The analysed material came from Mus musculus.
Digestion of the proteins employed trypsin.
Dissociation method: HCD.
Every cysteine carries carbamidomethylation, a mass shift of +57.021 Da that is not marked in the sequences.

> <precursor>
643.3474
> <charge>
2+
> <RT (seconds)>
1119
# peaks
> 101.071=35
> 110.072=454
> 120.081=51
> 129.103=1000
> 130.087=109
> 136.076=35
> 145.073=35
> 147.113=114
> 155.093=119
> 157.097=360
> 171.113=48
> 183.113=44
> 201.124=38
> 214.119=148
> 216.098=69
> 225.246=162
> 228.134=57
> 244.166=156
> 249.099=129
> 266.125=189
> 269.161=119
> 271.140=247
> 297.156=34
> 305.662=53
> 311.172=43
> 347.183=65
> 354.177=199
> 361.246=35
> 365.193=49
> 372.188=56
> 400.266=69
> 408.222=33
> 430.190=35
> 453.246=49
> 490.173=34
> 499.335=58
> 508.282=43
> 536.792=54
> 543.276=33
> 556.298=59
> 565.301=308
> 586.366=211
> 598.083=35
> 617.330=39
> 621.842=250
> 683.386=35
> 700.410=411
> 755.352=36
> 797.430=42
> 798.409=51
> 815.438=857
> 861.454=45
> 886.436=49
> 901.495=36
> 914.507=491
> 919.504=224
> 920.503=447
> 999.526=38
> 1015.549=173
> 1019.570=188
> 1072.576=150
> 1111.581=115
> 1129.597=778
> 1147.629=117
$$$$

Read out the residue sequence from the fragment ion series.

Neutral precursor mass: 1284.680 Da, from m/z 643.3474 at charge 2+.

Reading the y ions from the C-terminus, with water plus a proton (19.018) as the start:
y1 147.113: +128.095 = K
y2 244.166: +97.053 = P
y3 400.266: +156.100 = R
y4 499.335: +99.069 = V
y5 586.366: +87.031 = S
y6 700.410: +114.044 = N
y7 815.438: +115.028 = D
y8 914.507: +99.069 = V
y9 1015.549: +101.042 = T
y10 1072.576: +57.027 = G
y11 1129.597: +57.021 = G
Last y -> MH+ (whole peptide): 156.09 = tentatively R, or G + V, order unknown

Series: b; read from: N-terminus; start: a proton (1.007):
b ion 157.097: +156.090 = tentatively R, or G + V, order unknown
b ion 214.119: +57.022 = G
b ion 271.140: +57.021 = G
b ion 372.188: +101.048 = T

Combined: <156.090>GGTVDNSVRPK. These steps give only the mass of each gap.

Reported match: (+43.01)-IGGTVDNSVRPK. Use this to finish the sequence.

- (+43.01)-I: calculated 156.090, observed 156.090
Calculated mass 1284.679 Da; observed 1284.680 Da.

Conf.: 0.90
Peak identities: {"y1": 147.113, "y2": 244.166, "y3": 400.266, "y4": 499.335, "y5": 586.366, "y6": 700.410, "y7": 815.438, "y7++": 408.222, "y8": 914.507, "y9": 1015.549, "y9++": 508.282, "y10": 1072.576, "y10++": 536.792, "y11": 1129.597, "y11++": 565.301, "b1": 157.097, "b2": 214.119, "b3": 271.140, "b4": 372.188, "y1-NH3": 130.087, "y6-NH3": 683.386, "y7-H2O": 797.430, "y7-NH3": 798.409, "y11-H2O": 1111.581, "y11-H2O++": 556.298, "b4-H2O": 354.177, "b5-H2O": 453.246, "a1": 129.103, "int TV-H2O": 183.113, "int TV": 201.124, "int GGT": 216.098, "int TVDN": 430.190}